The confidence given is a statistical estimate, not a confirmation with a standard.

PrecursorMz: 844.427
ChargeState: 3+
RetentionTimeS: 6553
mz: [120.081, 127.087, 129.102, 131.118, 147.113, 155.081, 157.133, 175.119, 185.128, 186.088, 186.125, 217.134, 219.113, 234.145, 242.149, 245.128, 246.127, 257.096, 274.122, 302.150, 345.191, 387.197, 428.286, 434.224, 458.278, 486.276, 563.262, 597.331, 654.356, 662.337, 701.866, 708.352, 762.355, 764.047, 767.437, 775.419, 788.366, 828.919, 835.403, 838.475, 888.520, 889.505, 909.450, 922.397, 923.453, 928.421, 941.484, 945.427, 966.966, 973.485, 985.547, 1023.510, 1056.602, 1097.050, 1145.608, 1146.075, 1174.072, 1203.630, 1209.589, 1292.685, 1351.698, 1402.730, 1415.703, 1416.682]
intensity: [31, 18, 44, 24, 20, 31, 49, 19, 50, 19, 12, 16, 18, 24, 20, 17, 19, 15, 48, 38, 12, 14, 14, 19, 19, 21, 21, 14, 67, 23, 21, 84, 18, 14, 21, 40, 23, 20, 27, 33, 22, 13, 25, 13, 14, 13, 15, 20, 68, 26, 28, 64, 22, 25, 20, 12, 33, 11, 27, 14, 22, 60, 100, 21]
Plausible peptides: {"IAGPFLDDDGKPC(cam)GSLIIVEAESK": "99%"}
PTMs: carbamidomethylation on C13
Elemental formula: C111H179N27O38S
Bond coverage: 15 of 23
Observed mass: 2530.259 Da
Fragment matches: 120.081 (imm F), 129.102 (y(1)-H2O), 147.113 (y(1)), 157.133 (a(2)), 185.128 (b(2)), 234.145 (y(2)), 242.149 (b(3)), 302.150 (int(GPF)), 434.224 (y(4)), 458.278 (a(5)), 486.276 (b(5)), 563.262 (y(5)), 662.337 (y(6)), 701.866 (y(13)++), 764.047 (y(21)+++), 775.419 (y(7)), 888.520 (y(8)), 909.450 (y(17)++), 966.966 (y(18)++), 1023.510 (y(19)++), 1097.050 (y(20)++), 1174.072 (y(22)++), 1209.589 (y(23)++), 1402.730 (y(13))
Probably mixed in: LC(cam)PDM(ox)AFAIGPLPDR/2 at m/z 844.91, with 175.119 (y(1)), 274.122 (b(2)), 387.197 (y(3)), 597.331 (y(5)), 654.356 (y(6)), 767.437 (y(7)), 838.475 (y(8)), 985.547 (y(9)), 1415.703 (y(13))

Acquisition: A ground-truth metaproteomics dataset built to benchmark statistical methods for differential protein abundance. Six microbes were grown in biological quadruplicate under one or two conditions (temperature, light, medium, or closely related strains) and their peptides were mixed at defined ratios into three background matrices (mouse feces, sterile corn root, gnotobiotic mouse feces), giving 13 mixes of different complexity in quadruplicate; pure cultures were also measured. The proteins had been digested by trypsin. Fragmentation by HCD; spectra measured on Orbitrap Exploris 480.